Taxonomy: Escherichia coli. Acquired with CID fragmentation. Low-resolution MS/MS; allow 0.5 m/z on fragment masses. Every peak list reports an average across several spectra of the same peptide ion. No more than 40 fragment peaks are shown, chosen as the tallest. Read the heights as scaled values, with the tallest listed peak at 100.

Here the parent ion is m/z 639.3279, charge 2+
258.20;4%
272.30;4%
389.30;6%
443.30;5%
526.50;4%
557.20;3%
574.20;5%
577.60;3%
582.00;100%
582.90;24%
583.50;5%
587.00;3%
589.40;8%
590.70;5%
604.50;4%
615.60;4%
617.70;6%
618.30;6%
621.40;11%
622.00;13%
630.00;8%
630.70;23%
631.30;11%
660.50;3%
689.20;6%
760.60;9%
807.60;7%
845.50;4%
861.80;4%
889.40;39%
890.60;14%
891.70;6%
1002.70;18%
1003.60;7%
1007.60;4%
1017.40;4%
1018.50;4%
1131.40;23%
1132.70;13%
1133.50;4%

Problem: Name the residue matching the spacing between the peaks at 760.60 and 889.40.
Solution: A gap of 128.80 fits glutamate (E), residue mass 129.04.

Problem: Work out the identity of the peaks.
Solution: 258.20 (y2-H2O) | 272.30 (b2) | 389.30 (y3) | 443.30 (a4) | 582.00 (y10²⁺) | 589.40 (y5) | 618.30 (b5) | 630.70 (prec-H2O²⁺) | 631.30 (prec-NH3²⁺) | 660.50 (y6) | 689.20 (b6) | 760.60 (b7) | 807.60 (y7) | 889.40 (b8) | 890.60 (b8 isotope) | 1002.70 (b9) | 1003.60 (b9 isotope) | 1131.40 (b10)

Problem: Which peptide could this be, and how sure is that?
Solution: DRQAFAAELEK
Est. probability: 0.99

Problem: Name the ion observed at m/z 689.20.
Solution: The ion at m/z 689.20 is b6, corresponding to the first 6 residues (DRQAFA), charge 1+.

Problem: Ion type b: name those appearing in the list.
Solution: b2, b5, b6, b7, b8, b9 and b10.